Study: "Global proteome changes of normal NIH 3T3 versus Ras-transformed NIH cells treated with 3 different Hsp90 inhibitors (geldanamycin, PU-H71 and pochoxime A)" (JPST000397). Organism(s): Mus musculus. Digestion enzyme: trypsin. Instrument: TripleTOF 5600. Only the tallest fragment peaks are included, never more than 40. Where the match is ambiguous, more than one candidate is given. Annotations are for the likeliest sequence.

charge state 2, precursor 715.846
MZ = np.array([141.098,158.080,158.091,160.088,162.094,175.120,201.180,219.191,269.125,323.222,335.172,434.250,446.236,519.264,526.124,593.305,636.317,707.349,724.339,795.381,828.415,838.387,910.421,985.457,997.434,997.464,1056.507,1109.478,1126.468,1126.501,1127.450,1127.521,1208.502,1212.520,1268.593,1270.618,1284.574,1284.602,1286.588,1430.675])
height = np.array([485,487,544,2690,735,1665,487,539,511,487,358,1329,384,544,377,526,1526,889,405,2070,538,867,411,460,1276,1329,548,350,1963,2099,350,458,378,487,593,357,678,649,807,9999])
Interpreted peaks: y1 175.120, y4 446.236, y5 593.305, y6 724.339, y7 795.381, y8 910.421, y9 997.434, b1 434.250, b3 636.317, b4 707.349, b5 838.387, b6 985.457, b7 1056.507, b8 1127.521, y1-NH3 158.091
Plausible peptides:
* (+304.21)-ESDAMFAAER [0.99]
Modified residues: an iTRAQ 8-plex tag on the N-terminus | Chemical formula: C53[13C]7H95N16[15N]O21S | Calculated monoisotopic mass: 1429.6814 Da | Matched intensity: 32% | Bond coverage: 9 of 9 | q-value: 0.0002 | Protein: Hepatocyte growth factor-regulated tyrosine kinase substrate (Hgs, Q99LI8) | Position in protein: 147-156 | Residues whose order the peaks leave open: none